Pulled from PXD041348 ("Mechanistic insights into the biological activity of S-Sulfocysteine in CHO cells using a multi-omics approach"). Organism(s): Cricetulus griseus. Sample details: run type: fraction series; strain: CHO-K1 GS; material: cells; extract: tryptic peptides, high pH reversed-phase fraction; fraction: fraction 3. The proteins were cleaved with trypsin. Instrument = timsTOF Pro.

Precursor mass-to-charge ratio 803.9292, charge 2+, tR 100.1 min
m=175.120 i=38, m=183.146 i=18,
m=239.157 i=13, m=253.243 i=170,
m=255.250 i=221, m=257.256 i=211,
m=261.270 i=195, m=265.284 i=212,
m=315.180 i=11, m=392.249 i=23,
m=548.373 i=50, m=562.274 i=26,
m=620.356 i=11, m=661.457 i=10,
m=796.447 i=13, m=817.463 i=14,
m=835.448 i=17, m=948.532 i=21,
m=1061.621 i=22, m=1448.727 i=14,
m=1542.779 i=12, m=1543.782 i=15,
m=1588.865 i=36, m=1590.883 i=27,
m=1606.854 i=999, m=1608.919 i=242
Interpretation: [+304.2071]-SPISQLDC[+57.0215]LNR, 0.90
Calculated mass: 1605.8469 Da | Intensity explained: 42% | Bond coverage: 4 of 10 | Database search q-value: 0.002 | Residues the ladder does not order: P2-Q5, L6-D7, C8-N10
Peak annotations:
m/z 175.120: y1
m/z 562.274: y4
m/z 392.249: b1
m/z 817.463: b5
m/z 1606.854: precursor